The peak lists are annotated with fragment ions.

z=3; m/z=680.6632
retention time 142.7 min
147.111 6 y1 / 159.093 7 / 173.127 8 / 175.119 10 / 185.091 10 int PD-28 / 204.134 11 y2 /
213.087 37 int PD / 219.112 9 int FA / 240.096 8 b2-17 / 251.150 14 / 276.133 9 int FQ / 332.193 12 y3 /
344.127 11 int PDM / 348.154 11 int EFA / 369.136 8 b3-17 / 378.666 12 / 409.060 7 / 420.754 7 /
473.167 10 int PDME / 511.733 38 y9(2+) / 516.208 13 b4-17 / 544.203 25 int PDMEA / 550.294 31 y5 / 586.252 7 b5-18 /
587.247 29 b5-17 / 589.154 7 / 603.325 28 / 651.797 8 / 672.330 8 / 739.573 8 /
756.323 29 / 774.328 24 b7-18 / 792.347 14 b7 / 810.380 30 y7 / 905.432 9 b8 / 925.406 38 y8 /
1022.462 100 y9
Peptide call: QQEFASTLLPDMEAFQGK
ID confidence: very high, 99%
Could also be: none in contention
Modified residues: none; Elemental formula: C90H138N22O30S; Monoisotopic mass: 2038.9670 Da; Error: +0.4 ppm; Intensity explained: 77%; Bond coverage: 9 of 17; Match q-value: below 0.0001; Protein: DnaJ homolog subfamily C member 16 (Dnajc16, Q80TN4); Location: 425-442

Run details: Taxonomy: Mus musculus. The sample: strain: Pkd1 flox/flox; Pax8rtTA; TetOCre; material: primary kidney cell culture; extract: anti-Anks3 immunoprecipitate, 75 kDa gel band. The proteins were cleaved with trypsin. The mass spectrometer used for acquisition was Q Exactive Plus.